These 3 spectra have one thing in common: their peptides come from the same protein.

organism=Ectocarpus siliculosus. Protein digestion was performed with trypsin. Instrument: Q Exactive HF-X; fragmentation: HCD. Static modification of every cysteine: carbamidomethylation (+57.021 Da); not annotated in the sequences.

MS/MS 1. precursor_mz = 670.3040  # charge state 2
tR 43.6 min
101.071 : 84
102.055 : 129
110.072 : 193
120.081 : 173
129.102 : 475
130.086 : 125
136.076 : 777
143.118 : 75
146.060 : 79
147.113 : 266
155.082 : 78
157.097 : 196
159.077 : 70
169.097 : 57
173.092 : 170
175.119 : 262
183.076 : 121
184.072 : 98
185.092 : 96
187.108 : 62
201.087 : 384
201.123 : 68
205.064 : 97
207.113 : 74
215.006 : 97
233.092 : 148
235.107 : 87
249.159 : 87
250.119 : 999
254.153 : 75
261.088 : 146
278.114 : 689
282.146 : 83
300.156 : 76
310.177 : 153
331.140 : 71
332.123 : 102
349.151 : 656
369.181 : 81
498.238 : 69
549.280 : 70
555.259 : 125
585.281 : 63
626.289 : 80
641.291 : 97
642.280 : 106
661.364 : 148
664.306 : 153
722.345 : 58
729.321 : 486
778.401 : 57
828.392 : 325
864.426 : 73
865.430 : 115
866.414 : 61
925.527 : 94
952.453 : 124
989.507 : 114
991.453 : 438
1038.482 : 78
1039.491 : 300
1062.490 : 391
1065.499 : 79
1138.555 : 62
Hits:
1. NYAYVSSGGMYK, firm, 99%
Interpreted peaks: {"y1-H2O": 129.102, "y1-NH3": 130.086, "imm(Y)": 136.076, "y1": 147.113, "int VS-H2O": 169.097, "int VS": 187.108, "int YA-CO": 207.113, "int YA": 235.107, "a2": 250.119, "b2-NH3": 261.088, "b2": 278.114, "y2": 310.177, "b3-H2O": 331.140, "b3-NH3": 332.123, "b3": 349.151, "y4": 498.238, "y5": 555.259, "y7": 729.321, "y8": 828.392, "y9": 991.453, "y10": 1062.490}

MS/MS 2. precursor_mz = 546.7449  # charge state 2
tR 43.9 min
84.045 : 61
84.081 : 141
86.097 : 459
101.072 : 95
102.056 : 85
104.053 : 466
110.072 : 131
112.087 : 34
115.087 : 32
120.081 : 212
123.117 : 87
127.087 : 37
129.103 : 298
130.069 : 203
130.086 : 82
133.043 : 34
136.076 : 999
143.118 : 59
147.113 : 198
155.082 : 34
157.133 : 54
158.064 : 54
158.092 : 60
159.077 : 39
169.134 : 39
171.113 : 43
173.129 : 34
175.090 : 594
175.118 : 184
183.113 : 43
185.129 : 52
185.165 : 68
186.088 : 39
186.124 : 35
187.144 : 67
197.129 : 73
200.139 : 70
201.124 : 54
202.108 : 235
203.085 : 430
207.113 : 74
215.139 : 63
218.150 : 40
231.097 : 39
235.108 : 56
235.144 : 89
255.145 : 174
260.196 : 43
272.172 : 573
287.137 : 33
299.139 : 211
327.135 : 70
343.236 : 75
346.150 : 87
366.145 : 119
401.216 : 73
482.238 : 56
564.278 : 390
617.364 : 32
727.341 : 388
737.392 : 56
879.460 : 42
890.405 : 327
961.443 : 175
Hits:
1. MAYYYEPR, firm, 99%
Interpreted peaks: {"imm(E-H2O)": 84.045, "imm(E)": 102.056, "imm(M)": 104.053, "imm(R-NH3)": 112.087, "imm(Y)": 136.076, "y1-NH3": 158.092, "a2": 175.090, "y1": 175.118, "b2": 203.085, "int AY-CO": 207.113, "int AY": 235.108, "y2-NH3": 255.145, "y2": 272.172, "int YY-CO": 299.139, "int YY": 327.135, "b3": 366.145, "y3": 401.216, "y4": 564.278, "y5": 727.341, "y6": 890.405, "y7": 961.443}

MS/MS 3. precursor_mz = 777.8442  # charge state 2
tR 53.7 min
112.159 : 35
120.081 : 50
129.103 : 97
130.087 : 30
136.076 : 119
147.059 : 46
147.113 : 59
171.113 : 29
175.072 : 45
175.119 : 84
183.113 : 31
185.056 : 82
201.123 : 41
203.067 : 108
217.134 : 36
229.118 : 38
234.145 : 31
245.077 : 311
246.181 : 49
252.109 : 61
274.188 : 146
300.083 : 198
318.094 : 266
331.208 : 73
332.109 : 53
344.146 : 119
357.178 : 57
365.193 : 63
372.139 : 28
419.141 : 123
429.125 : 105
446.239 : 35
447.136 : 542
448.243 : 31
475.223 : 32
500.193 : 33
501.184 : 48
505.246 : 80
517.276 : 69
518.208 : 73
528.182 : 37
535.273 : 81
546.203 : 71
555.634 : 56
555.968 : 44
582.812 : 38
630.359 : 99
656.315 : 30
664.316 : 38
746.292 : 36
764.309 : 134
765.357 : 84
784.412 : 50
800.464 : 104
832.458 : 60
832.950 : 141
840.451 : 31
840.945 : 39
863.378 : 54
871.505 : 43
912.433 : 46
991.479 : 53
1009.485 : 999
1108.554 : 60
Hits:
1. DSDEVPFTESSDVK, firm, 99%
Interpreted peaks: {"imm(F)": 120.081, "y1-H2O": 129.103, "y1-NH3": 130.087, "y1": 147.113, "a2": 175.072, "b2-H2O": 185.056, "int EV-CO": 201.123, "b2": 203.067, "int EV": 229.118, "int DE": 245.077, "y2": 246.181, "b3-H2O": 300.083, "b3": 318.094, "int SDE": 332.109, "int DEV": 344.146, "a4": 419.141, "b4-H2O": 429.125, "b4": 447.136, "y4": 448.243, "y9 2+": 505.246, "a5": 518.208, "y5": 535.273, "b5": 546.203, "y6": 664.316, "y7": 765.357, "y8": 912.433, "y9-H2O": 991.479, "y9": 1009.485, "y10": 1108.554}

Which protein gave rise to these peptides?
mRNA binding protein (Esi_0007_0148, D8LRS9).

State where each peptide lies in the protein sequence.
NYAYVSSGGMYK (110-121), DSDEVPFTESSDVK (122-135), MAYYYEPR (250-257).

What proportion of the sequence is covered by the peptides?
10% of the protein: 34 of 333 residues.